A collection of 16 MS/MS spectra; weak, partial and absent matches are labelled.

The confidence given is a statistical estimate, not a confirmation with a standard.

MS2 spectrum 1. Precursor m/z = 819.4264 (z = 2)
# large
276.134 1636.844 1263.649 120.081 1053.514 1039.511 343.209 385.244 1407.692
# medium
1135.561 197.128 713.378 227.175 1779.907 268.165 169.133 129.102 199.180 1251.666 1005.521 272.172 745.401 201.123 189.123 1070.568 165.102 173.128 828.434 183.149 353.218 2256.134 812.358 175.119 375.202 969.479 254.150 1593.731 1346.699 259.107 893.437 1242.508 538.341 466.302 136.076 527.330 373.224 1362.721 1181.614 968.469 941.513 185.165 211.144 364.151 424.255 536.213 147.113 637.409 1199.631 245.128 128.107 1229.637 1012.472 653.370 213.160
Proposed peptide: FQVPLPENPPWWK (0.85)
Formula: C82H112N18O18
Precursor mass error: -1.2 ppm
Peak identities:
m/z 147.11: y1+
m/z 713.38: y5+
m/z 1053.51: y8+
m/z 1263.65: y10+
m/z 1362.72: y11+
m/z 276.13: b2+
m/z 375.20: b3+
m/z 129.10: y1-H2O+
m/z 259.11: b2-NH3+
m/z 120.08: F immonium

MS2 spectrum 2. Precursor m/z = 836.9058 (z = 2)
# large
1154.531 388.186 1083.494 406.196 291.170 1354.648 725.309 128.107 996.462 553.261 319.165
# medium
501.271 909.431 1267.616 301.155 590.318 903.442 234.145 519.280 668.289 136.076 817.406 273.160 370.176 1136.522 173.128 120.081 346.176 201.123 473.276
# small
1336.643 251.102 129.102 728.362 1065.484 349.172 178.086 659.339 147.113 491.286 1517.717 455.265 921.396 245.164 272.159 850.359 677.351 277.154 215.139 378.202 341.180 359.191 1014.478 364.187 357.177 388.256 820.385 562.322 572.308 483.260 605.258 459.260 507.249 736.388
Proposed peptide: not identified

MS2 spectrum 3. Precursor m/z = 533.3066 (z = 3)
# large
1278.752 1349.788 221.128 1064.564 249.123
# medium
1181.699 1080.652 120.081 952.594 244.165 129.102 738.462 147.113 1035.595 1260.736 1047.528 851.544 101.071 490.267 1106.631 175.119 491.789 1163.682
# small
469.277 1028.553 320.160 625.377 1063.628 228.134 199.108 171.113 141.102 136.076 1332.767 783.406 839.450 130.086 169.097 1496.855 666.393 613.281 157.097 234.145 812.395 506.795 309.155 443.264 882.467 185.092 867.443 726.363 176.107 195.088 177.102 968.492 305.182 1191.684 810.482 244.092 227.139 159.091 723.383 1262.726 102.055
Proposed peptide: unknown

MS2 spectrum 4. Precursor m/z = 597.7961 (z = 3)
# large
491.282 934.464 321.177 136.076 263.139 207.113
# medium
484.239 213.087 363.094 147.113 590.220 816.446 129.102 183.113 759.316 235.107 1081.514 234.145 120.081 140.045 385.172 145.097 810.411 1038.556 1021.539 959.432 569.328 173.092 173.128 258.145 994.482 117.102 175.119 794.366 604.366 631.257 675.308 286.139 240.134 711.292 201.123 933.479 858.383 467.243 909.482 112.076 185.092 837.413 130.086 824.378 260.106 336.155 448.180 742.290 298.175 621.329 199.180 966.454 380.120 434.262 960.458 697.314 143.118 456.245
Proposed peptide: unknown

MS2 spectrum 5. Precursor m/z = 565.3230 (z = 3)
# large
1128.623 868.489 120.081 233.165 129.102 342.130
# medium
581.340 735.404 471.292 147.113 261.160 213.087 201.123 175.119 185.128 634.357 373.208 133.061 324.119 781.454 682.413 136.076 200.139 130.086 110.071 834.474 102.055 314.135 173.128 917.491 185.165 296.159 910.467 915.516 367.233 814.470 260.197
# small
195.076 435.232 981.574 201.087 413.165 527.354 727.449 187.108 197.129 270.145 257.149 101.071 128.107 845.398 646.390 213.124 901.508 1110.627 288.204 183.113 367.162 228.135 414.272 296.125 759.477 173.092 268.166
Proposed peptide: no confident match

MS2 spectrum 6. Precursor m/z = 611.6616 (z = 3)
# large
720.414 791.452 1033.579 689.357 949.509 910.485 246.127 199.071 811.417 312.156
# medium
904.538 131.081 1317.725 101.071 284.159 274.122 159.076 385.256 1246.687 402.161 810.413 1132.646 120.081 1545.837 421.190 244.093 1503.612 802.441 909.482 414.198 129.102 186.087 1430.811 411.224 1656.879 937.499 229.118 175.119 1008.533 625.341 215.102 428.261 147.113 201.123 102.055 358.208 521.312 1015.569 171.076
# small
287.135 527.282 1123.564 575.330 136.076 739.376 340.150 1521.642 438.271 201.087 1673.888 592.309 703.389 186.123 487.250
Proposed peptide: no peptide assigned

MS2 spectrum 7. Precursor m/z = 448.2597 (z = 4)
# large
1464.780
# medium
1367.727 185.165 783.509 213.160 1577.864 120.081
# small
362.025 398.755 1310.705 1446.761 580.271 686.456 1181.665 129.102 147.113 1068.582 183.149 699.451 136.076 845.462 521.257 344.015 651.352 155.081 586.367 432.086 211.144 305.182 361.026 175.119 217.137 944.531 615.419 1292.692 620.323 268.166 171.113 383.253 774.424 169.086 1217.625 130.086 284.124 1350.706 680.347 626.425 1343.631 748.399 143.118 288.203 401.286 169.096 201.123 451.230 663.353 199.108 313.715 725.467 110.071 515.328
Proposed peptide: unidentified

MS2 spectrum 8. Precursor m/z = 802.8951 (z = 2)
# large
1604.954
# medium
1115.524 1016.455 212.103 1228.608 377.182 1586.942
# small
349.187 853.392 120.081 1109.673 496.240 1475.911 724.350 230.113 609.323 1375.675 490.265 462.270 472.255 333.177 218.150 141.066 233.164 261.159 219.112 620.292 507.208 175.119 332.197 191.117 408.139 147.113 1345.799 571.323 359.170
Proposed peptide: GTAFIVYEDIYDAK (0.99)
Formula: C75H109N15O24
Precursor mass error: -0.8 ppm
Peak identities:
m/z 147.11: y1+
m/z 218.15: y2+
m/z 333.18: y3+
m/z 496.24: y4+
m/z 609.32: y5+
m/z 724.35: y6+
m/z 853.39: y7+
m/z 1016.46: y8+
m/z 1115.52: y9+
m/z 1228.61: y10+
m/z 1375.68: y11+
m/z 230.11: b3+
m/z 377.18: b4+
m/z 490.27: b5+
m/z 141.07: b2-H2O+
m/z 212.10: b3-H2O+
m/z 359.17: b4-H2O+
m/z 472.26: b5-H2O+
m/z 571.32: b6-H2O+
m/z 349.19: a4+
m/z 462.27: a5+
m/z 191.12: AF-CO internal
m/z 219.11: AF internal
m/z 233.16: FI-CO internal
m/z 261.16: FI internal
m/z 332.20: AFI internal
m/z 408.14: YED internal
m/z 507.21: VYED internal
m/z 120.08: F immonium

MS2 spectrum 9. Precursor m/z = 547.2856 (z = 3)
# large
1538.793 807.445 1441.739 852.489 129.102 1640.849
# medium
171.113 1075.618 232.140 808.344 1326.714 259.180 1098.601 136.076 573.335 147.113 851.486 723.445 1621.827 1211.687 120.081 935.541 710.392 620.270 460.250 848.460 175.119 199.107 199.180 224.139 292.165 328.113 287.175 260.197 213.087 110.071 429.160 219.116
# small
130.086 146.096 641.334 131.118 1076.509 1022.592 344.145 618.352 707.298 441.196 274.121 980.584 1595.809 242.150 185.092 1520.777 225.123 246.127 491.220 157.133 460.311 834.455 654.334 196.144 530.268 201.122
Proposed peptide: TPDDIYKPHLLDGR (0.99)
Formula: C73H114N20O23
Precursor mass error: -1.0 ppm
Peak identities:
m/z 175.12: y1+
m/z 232.14: y2+
m/z 460.25: y4+
m/z 573.34: y5+
m/z 710.39: y6+
m/z 807.45: y7+
m/z 935.54: y8+
m/z 1098.60: y9+
m/z 1211.69: y10+
m/z 1326.71: y11+
m/z 1441.74: y12+
m/z 1538.79: y13+
m/z 199.11: b2+
m/z 429.16: b4+
m/z 1520.78: y13-H2O+
m/z 171.11: a2+
m/z 185.09: PD-CO internal
m/z 213.09: PD internal
m/z 292.17: YK internal
m/z 328.11: PDD internal
m/z 344.15: DDI internal
m/z 441.20: PDDI internal
m/z 110.07: H immonium
m/z 136.08: Y immonium

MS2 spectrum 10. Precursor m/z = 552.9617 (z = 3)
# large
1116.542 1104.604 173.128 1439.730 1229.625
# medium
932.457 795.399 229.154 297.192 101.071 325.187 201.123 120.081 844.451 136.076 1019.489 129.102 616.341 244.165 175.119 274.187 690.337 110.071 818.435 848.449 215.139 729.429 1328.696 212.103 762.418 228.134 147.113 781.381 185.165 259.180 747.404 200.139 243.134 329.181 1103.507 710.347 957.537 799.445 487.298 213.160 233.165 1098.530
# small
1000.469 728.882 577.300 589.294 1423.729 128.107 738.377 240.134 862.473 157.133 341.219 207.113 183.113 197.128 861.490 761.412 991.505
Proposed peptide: SLQVLPSHGSTFEVR (0.99)
Formula: C73H117N21O23
Precursor mass error: +0.1 ppm
Peak identities:
m/z 175.12: y1+
m/z 274.19: y2+
m/z 738.38: y6+
m/z 795.40: y7+
m/z 932.46: y8+
m/z 1019.49: y9+
m/z 1116.54: y10+
m/z 1229.63: y11+
m/z 1328.70: y12+
m/z 728.88: y13++
m/z 201.12: b2+
m/z 329.18: b3+
m/z 862.47: b8+
m/z 1098.53: y10-H2O+
m/z 1439.73: y13-NH3+
m/z 183.11: b2-H2O+
m/z 173.13: a2+
m/z 185.17: VL-CO internal
m/z 200.14: QV-CO internal
m/z 213.16: VL internal
m/z 228.13: QV internal
m/z 341.22: LQV internal
m/z 101.07: Q immonium
m/z 110.07: H immonium
m/z 120.08: F immonium

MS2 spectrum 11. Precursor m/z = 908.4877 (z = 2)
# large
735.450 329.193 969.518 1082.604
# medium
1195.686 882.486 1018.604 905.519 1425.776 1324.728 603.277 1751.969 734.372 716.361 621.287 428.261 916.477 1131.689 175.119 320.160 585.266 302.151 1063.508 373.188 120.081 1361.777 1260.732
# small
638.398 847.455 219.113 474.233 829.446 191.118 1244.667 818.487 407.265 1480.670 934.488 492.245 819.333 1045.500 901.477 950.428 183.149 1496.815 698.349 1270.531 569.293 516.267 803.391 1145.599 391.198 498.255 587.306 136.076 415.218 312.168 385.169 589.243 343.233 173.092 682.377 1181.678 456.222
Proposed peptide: AFTATEILSM(+15.99)PPLVPGR (0.99)
Formula: C82H134N20O24S
Precursor mass error: +0.4 ppm
Peak identities:
m/z 175.12: y1+
m/z 329.19: y3+
m/z 428.26: y4+
m/z 638.40: y6+
m/z 735.45: y7+
m/z 882.49: y8+
m/z 969.52: y9+
m/z 1082.60: y10+
m/z 1195.69: y11+
m/z 1324.73: y12+
m/z 1425.78: y13+
m/z 1496.82: y14+
m/z 219.11: b2+
m/z 320.16: b3+
m/z 391.20: b4+
m/z 492.25: b5+
m/z 621.29: b6+
m/z 734.37: b7+
m/z 847.46: b8+
m/z 934.49: b9+
m/z 312.17: y3-NH3+
m/z 818.49: y8-CH4SO+
m/z 905.52: y9-CH4SO+
m/z 1018.60: y10-CH4SO+
m/z 1131.69: y11-CH4SO+
m/z 1260.73: y12-CH4SO+
m/z 1361.78: y13-CH4SO+
m/z 302.15: b3-H2O+
m/z 373.19: b4-H2O+
m/z 474.23: b5-H2O+
m/z 603.28: b6-H2O+
m/z 716.36: b7-H2O+
m/z 829.45: b8-H2O+
m/z 916.48: b9-H2O+
m/z 1063.51: b10-H2O+
m/z 191.12: a2+
m/z 173.09: TA internal
m/z 407.27: PPLV internal
m/z 415.22: ATEI internal
m/z 120.08: F immonium

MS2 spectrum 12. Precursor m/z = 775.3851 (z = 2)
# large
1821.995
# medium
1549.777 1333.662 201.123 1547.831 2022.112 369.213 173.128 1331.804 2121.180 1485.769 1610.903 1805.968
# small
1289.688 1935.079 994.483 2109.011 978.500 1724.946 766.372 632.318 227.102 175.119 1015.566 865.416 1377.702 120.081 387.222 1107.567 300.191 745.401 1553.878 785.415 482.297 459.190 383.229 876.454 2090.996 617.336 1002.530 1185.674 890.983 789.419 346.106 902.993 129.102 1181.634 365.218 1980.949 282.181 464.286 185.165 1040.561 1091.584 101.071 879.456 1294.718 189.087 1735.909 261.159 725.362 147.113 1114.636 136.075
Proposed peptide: (-17.03)-QSM(+15.99)LLLDAFNKDR (0.90)
Formula: C67H108N18O22S
Precursor mass error: -3.2 ppm
Peak identities:
m/z 175.12: y1+
m/z 865.42: y7+
m/z 978.50: y8+
m/z 1091.58: y9+
m/z 346.11: b3+
m/z 459.19: b4+
m/z 1549.78: precursor+
m/z 101.07: Q immonium
m/z 120.08: F immonium

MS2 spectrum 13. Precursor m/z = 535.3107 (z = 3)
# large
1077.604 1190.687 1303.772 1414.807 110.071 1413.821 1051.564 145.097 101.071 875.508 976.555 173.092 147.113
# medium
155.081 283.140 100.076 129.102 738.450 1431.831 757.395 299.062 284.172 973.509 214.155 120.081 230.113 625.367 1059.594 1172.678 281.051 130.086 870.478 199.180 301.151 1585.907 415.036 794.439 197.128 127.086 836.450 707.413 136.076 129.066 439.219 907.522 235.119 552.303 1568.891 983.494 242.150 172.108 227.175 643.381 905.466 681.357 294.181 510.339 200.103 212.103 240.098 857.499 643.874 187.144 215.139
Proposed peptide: ATQIITTHIDILHK (0.99)
Formula: C72H122N20O21
Precursor mass error: +0.6 ppm
Peak identities:
m/z 147.11: y1+
m/z 284.17: y2+
m/z 510.34: y4+
m/z 625.37: y5+
m/z 738.45: y6+
m/z 875.51: y7+
m/z 976.56: y8+
m/z 1077.60: y9+
m/z 1190.69: y10+
m/z 1303.77: y11+
m/z 1431.83: y12+
m/z 173.09: b2+
m/z 301.15: b3+
m/z 129.10: y1-H2O+
m/z 130.09: y1-NH3+
m/z 857.50: y7-H2O+
m/z 1059.59: y9-H2O+
m/z 1172.68: y10-H2O+
m/z 643.38: y11-H2O++
m/z 643.87: y11-NH3++
m/z 1413.82: y12-H2O+
m/z 1414.81: y12-NH3+
m/z 707.41: y12-H2O++
m/z 155.08: b2-H2O+
m/z 283.14: b3-H2O+
m/z 145.10: a2+
m/z 187.14: IT-CO internal
m/z 197.13: IT-H2O internal
m/z 199.18: II-CO internal
m/z 212.10: TQ-H2O internal
m/z 214.16: QI-CO internal
m/z 215.14: IT internal
m/z 227.18: II internal
m/z 230.11: TQ internal
m/z 242.15: QI internal
m/z 101.07: Q immonium
m/z 110.07: H immonium

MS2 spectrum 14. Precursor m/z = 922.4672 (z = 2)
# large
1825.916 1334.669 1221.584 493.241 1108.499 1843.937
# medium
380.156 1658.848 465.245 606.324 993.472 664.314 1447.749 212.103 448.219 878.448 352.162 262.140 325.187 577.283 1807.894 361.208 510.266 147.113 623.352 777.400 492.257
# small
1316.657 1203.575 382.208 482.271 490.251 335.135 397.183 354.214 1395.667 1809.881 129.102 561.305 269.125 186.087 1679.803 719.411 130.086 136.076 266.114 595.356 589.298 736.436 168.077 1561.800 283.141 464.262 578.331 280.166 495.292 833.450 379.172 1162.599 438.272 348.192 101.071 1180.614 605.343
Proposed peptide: QGPNILLDDTLSSEVDK (0.99)
Formula: C78H130N20O31
Precursor mass error: -0.7 ppm
Peak identities:
m/z 147.11: y1+
m/z 262.14: y2+
m/z 361.21: y3+
m/z 490.25: y4+
m/z 577.28: y5+
m/z 664.31: y6+
m/z 777.40: y7+
m/z 878.45: y8+
m/z 993.47: y9+
m/z 1108.50: y10+
m/z 1221.58: y11+
m/z 1334.67: y12+
m/z 1447.75: y13+
m/z 1561.80: y14+
m/z 1658.85: y15+
m/z 186.09: b2+
m/z 283.14: b3+
m/z 397.18: b4+
m/z 510.27: b5+
m/z 623.35: b6+
m/z 736.44: b7+
m/z 1180.61: b11+
m/z 129.10: y1-H2O+
m/z 130.09: y1-NH3+
m/z 1203.58: y11-H2O+
m/z 1316.66: y12-H2O+
m/z 168.08: b2-H2O+
m/z 266.11: b3-NH3+
m/z 379.17: b4-H2O+
m/z 380.16: b4-NH3+
m/z 492.26: b5-H2O+
m/z 493.24: b5-NH3+
m/z 605.34: b6-H2O+
m/z 606.32: b6-NH3+
m/z 719.41: b7-NH3+
m/z 833.45: b8-H2O+
m/z 1679.80: b16-H2O+
m/z 101.07: a1+
m/z 482.27: a5+
m/z 595.36: a6+
m/z 1843.94: precursor+
m/z 212.10: PN internal
m/z 269.13: GPN internal
m/z 325.19: PNI internal
m/z 382.21: GPNI internal
m/z 438.27: PNIL internal

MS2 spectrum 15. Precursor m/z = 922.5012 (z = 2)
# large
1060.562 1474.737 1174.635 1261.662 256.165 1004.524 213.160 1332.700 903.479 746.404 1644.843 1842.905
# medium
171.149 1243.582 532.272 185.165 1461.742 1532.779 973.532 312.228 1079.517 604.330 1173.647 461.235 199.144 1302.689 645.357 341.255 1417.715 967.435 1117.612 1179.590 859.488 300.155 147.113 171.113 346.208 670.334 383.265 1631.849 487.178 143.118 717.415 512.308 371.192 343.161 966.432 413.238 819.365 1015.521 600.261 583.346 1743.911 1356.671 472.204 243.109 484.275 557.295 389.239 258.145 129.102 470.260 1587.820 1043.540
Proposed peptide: VIVAEASGLTGEISQLEK (0.99)
Formula: C80H138N20O29
Precursor mass error: -3.3 ppm
Peak identities:
m/z 147.11: y1+
m/z 389.24: y3+
m/z 604.33: y5+
m/z 717.42: y6+
m/z 903.48: y8+
m/z 1004.52: y9+
m/z 1117.61: y10+
m/z 1174.64: y11+
m/z 1261.66: y12+
m/z 1332.70: y13+
m/z 1461.74: y14+
m/z 1532.78: y15+
m/z 1631.85: y16+
m/z 213.16: b2+
m/z 312.23: b3+
m/z 383.27: b4+
m/z 512.31: b5+
m/z 583.35: b6+
m/z 129.10: y1-H2O+
m/z 258.15: y2-H2O+
m/z 185.17: a2+
m/z 300.16: VAE internal
m/z 371.19: QLE internal
m/z 413.24: IVAE internal
Further peaks fit a co-eluting peptide: VVGLGDEISNLTLADAQK, charge 2, m/z 921.99; its peaks: b2+ 199.14, b3+ 256.17, y3+ 346.21, y4+ 461.24, y5+ 532.27, y6+ 645.36, y7+ 746.40, y8+ 859.49, y9+ 973.53, y10+ 1060.56, y11+ 1173.65, y12+ 1302.69, y13+ 1417.72, y14+ 1474.74, y15+ 1587.82, y16+ 1644.84, y17+ 1743.91

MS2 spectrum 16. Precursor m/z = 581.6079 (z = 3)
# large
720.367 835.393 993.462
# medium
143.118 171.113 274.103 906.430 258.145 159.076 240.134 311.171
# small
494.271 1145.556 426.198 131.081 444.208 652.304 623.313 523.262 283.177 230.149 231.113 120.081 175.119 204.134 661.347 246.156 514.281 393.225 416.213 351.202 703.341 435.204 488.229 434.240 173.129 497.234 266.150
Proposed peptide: M(+15.99)RPIFC(+57.02)GNVEYNAR (0.90)
Formula: C74H115N23O22S2
Precursor mass error: -0.6 ppm
Peak identities:
m/z 175.12: y1+
m/z 246.16: y2+
m/z 523.26: y4+
m/z 652.30: y5+
m/z 514.28: b4+
m/z 661.35: b5+
m/z 120.08: F immonium

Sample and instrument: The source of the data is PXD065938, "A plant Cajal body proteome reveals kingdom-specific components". Taxon: Nicotiana benthamiana. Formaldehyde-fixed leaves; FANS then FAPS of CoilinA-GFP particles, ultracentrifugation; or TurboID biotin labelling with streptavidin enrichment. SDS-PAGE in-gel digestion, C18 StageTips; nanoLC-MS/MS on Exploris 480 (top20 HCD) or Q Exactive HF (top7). Digestion protease: trypsin. Multiply charged fragments may be listed at their singly charged m/z, since the data were charge-deconvoluted.